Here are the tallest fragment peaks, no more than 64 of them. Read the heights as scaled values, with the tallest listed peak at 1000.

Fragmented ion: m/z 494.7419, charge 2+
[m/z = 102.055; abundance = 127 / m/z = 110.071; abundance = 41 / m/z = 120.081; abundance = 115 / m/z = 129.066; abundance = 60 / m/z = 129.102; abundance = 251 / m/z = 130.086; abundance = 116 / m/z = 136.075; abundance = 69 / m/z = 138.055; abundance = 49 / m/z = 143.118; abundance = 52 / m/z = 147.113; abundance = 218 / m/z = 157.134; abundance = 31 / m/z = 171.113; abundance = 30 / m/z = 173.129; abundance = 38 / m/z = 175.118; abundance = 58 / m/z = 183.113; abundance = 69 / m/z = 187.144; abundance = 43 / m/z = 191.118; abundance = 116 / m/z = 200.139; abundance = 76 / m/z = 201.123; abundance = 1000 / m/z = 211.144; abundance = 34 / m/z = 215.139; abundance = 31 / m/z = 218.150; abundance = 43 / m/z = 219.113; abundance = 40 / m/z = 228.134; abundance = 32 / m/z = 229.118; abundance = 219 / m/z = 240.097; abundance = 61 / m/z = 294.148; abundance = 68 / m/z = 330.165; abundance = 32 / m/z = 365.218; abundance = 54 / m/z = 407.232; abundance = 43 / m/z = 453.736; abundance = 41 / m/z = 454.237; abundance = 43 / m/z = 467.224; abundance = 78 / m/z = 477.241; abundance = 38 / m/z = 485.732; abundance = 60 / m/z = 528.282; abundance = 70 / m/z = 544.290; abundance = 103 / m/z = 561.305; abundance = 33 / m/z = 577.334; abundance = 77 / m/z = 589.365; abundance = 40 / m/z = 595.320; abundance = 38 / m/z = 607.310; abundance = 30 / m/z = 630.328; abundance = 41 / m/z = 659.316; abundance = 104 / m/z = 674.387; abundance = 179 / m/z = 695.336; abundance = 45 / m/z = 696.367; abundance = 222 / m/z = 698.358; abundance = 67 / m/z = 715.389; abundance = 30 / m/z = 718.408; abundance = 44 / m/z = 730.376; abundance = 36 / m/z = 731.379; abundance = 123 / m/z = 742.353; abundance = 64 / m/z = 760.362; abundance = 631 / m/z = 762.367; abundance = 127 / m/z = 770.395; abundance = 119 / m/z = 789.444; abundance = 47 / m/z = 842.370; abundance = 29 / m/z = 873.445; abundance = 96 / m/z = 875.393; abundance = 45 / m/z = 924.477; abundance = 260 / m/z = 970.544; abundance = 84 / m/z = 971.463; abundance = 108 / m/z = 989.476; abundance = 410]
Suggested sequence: DLTDHLM[+15.9949]K - very strong
Modified residues: oxidation on M7
Molecular formula: C41H69N11O15S
Calculated monoisotopic mass: 987.4695 Da
Cleavages seen: 7 of 7
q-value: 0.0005
Measured neutral mass: 987.469 Da
Annotated peaks:
147.11 → y1
294.15 → y2
407.23 → y3
544.29 → y4
659.32 → y5
760.36 → y6
873.45 → y7
229.12 → b2
330.17 → b3
695.34 → b6
842.37 → b7
129.10 → y1-H2O
130.09 → y1-NH3
595.32 → y5-CH4SO
696.37 → y6-CH4SO
742.35 → y6-H2O
201.12 → a2
485.73 → precursor-H2O(2+)
187.14 → internal LT-CO
215.14 → internal LT
467.22 → internal LTDH
110.07 → immonium H

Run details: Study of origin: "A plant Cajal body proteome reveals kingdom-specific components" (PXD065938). The specimen is from Nicotiana benthamiana. Experimental condition: material: leaf nuclear fractions and isolated Cajal bodies; extract: fluorescence-activated sorted nuclei and particles, crosslink reversed; method: label-free, Orbitrap Exploris 480, top20 HCD; pooled peak list. The digest was prepared with trypsin. Multiply charged fragments may be listed at their singly charged m/z, since the data were charge-deconvoluted.